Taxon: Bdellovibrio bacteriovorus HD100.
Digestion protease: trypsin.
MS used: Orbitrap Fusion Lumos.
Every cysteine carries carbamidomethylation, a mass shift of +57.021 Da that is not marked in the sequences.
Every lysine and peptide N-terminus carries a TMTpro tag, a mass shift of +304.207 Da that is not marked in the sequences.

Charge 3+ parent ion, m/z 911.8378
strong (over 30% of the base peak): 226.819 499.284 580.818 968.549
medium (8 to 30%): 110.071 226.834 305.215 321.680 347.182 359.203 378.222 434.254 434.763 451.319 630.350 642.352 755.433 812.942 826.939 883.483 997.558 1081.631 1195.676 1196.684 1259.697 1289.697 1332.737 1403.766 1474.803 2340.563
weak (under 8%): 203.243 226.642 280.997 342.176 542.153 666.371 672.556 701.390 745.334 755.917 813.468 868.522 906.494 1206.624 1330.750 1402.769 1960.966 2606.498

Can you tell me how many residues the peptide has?
Residues: 22.

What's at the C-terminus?
That is arginine (R).

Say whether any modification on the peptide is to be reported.
No, nothing to report.

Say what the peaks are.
[(110.071, "imm(H)"), (305.215, "tag ion"), (321.680, "b3++"), (342.176, "y3-NH3"), (359.203, "y3"), (378.222, "b4++"), (434.254, "b1"), (434.763, "b5++"), (499.284, "b6++"), (580.818, "b7++"), (630.350, "b8++"), (642.352, "b3"), (701.390, "y6"), (755.433, "b4"), (826.939, "b12++"), (868.522, "b5"), (883.483, "b13++"), (968.549, "y9"), (997.558, "b6"), (1081.631, "y10"), (1195.676, "y11"), (1259.697, "b8"), (1330.750, "b9"), (1332.737, "y12"), (1403.766, "y13"), (1474.803, "y14")]

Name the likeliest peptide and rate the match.
EHALIEYVAAHNLPAVQTLPSR
Confidence: 99%

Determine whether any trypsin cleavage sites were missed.
No missed sites.

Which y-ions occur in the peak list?
y3, y6, y9, y10, y11, y12, y13 and y14.

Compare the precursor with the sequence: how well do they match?
The m/z should be 911.8384 in theory, so the error is -0.7 ppm.

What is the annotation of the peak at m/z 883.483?
The signal at m/z 883.483 is annotated b13++: the first 13 residues (EHALIEYVAAHNL), charge 2+.